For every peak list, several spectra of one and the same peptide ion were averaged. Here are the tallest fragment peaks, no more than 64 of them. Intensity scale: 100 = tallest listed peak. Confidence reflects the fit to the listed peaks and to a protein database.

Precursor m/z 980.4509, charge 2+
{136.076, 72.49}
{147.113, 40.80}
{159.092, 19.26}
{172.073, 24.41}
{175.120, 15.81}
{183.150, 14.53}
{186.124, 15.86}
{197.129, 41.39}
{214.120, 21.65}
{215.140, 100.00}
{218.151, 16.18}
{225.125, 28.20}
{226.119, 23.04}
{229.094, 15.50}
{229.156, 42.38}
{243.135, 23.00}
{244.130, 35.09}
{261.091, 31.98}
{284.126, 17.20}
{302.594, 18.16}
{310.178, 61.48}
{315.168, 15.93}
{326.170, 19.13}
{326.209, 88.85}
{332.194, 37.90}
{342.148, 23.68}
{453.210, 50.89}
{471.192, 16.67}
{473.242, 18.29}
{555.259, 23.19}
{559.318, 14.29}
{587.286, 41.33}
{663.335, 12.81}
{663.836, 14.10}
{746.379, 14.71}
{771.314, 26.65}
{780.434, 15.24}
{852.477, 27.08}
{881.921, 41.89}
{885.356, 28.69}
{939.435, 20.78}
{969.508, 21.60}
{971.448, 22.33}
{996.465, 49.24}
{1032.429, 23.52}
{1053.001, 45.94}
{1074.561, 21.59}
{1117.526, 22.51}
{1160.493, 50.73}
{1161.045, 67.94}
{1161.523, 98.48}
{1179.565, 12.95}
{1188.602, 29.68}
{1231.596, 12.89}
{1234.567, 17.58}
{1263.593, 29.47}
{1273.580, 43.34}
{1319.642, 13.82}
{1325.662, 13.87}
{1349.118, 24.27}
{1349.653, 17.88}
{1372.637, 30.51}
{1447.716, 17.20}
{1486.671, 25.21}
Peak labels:
147.113: y(1) +K
310.178: y(2) +Y
473.242: y(3) +Y
587.286: y(4) +N
1074.561: y(8)
663.836: y(10)^2 +HN[Deamidated]
342.148: b(3) +E[Glu->pyro-Glu]VM
471.192: b(4) +E
771.314: b(6) +YH
971.448: prec-18^2
136.076: Imm-Y
Candidate sequences:
1. E[Glu->pyro-Glu]VMEYHN[Deamidated]FQLVNYYK, uncertain, 50%
2. E[Glu->pyro-Glu]VMEYHNFQLVN[Deamidated]YYK, uncertain, 45%
The peaks do not settle the modification site.
Source protein: Adenylosuccinate synthetase (purA, P0A7D4); Species: Escherichia coli

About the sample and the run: Material from Escherichia coli was analysed. Acquired with HCD fragmentation.